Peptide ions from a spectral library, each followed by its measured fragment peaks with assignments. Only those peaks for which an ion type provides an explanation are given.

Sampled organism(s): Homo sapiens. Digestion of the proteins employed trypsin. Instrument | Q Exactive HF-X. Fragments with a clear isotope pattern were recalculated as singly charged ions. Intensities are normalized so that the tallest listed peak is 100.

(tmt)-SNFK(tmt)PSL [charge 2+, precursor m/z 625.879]
120.081, 4 "imm(F)"
230.170, 57 "intact tag"
289.207, 3 "a1"
316.186, 4 "y3"
317.202, 6 "b1"
403.251, 2 "a2"
431.245, 7 "b2"
550.318, 6 "a3"
578.314, 8 "b3"
616.874, 4 "precursor-H2O²⁺"
673.445, 6 "y4"
820.511, 2 "y5"
907.576, 15 "a4"
934.557, 2 "y6"
935.571, 24 "b4"
1032.626, 1 "b5"
1091.661, 4 "a6"
1119.655, 4 "b6"
1250.751, 100 "precursor"
Est. probability: 0.99

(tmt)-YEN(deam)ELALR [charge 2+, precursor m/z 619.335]
102.055, 5 "imm(E)"
112.087, 7 "imm(R-NH3)"
136.076, 17 "imm(Y)"
158.092, 14 "y1-NH3"
175.119, 65 "y1"
230.170, 100 "intact tag"
271.176, 13 "y2-NH3"
288.203, 3 "y2"
342.214, 6 "y3-NH3"
365.238, 6 "a1"
393.234, 10 "b1"
472.325, 16 "y4"
494.282, 3 "a2"
522.277, 9 "b2"
583.359, 4 "y5-H2O"
601.368, 51 "y5"
637.304, 35 "b3"
716.393, 16 "y6"
766.347, 28 "b4"
845.435, 6 "y7"
879.431, 17 "b5"
922.473, 4 "a6"
950.469, 18 "b6"
1237.662, 84 "precursor"
Est. probability: 0.99

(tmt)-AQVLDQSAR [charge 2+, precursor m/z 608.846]
101.071, 3 "imm(Q)"
112.087, 3 "imm(R-NH3)"
158.092, 9 "y1-NH3"
175.119, 22 "y1"
229.129, 4 "y2-NH3"
230.170, 69 "intact tag"
246.156, 3 "y2"
273.213, 7 "a1"
301.207, 9 "b1"
429.266, 12 "b2"
461.246, 30 "y4"
500.339, 4 "a3"
528.334, 15 "b3"
600.334, 3 "precursor-NH3²⁺"
641.419, 8 "b4"
689.359, 3 "y6"
756.446, 23 "b5"
884.501, 4 "b6"
916.481, 5 "y8"
1216.685, 100 "precursor"
Est. probability: 0.99